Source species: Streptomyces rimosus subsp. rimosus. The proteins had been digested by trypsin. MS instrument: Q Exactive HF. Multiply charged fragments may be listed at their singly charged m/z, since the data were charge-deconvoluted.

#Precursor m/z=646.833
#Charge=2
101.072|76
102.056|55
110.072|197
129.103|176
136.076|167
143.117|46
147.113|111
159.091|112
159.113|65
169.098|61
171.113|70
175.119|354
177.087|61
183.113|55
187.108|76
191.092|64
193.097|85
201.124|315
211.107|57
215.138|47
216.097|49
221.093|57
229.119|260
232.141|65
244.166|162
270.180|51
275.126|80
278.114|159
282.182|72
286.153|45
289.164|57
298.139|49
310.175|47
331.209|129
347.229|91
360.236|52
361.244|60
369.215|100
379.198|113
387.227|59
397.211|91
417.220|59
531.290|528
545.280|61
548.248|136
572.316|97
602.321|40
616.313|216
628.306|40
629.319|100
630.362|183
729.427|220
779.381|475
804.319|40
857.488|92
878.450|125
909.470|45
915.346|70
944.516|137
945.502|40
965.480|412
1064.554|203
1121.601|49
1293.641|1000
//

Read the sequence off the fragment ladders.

For precursor m/z 646.833 and charge 2+: neutral mass 1291.651 Da.

y series, read from the C-terminus, beginning at water plus a proton (19.018):
y1 175.119: +156.101 = R
y2 289.164: +114.045 = N
y? 417.220: +128.056 = a mass that would fit Q, or A + G
y? 545.280: +128.060 = Q
y? 616.313: +71.033 = A
y? 779.381: +163.068 = Y
y? 878.450: +99.069 = V
y? 965.480: +87.030 = S
y? 1064.554: +99.074 = V
MH+ exceeds the last y ion by 228.10, corresponding to a mass that would fit D + L/I, or E + V, or M + P, or N + N

What the steps support is (228.10 Da)VSVYAQ(128.056 Da)NR; they leave the rest open.

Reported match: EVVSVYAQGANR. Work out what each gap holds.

EV accounts for the 228.10 gap (calc. 228.111).
GA accounts for the 128.056 gap (calc. 128.059).
The peptide's calculated mass is 1291.652 Da.

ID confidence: very strong
Identified fragments: {"101.072": "Q immonium", "102.056": "a1", "136.076": "Y immonium", "175.119": "y1", "201.124": "a2", "211.107": "b2-H2O", "229.119": "b2", "289.164": "y2", "310.175": "b3-H2O", "397.211": "b4-H2O", "417.220": "y4", "545.280": "y5", "616.313": "y6", "779.381": "y7", "878.450": "y8", "965.480": "y9", "1064.554": "y10"}